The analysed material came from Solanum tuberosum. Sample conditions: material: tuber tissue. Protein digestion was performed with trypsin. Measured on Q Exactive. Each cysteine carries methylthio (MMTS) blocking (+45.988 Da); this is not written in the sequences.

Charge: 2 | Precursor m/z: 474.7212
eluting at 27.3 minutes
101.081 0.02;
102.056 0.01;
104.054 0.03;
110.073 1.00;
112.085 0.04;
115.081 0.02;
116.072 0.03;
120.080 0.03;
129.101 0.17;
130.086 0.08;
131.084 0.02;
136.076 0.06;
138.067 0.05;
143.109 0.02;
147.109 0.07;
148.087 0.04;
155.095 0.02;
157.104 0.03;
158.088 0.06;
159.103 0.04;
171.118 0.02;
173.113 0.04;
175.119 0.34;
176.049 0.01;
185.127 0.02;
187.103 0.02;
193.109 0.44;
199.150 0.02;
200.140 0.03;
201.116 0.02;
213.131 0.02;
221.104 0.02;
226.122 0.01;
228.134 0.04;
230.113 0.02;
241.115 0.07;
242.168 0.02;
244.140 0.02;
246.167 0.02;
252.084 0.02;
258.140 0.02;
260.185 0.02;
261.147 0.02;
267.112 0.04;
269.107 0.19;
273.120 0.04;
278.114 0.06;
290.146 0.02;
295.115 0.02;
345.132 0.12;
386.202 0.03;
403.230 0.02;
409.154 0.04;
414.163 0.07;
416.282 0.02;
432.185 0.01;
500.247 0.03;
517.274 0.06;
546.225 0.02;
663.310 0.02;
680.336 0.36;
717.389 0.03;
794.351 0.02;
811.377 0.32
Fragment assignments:
175.119	y1+ +R
290.146	y2+ +D
403.230	y3+ +L
517.274	y4+ +N
680.336	y5+ +Y
811.377	y6+ +M
269.107	b2+ +HM
273.120	y2-NH3+
386.202	y3-NH3+
500.247	y4-NH3+
663.310	y5-NH3+
794.351	y6-NH3+
414.163	b3-H2O+
241.115	a2+
200.140	int NL-CO
228.134	int NL
278.114	int YN
409.154	int MYN
104.054	immonium M
110.073	immonium H
136.076	immonium Y
Peptide: HMYNLDR (0.99)
Mods: none | Theoretical neutral mass: 947.4283 Da | Backbone bonds with an ion: 6 of 6 | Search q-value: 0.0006 | Precursor neutral mass: 947.428 Da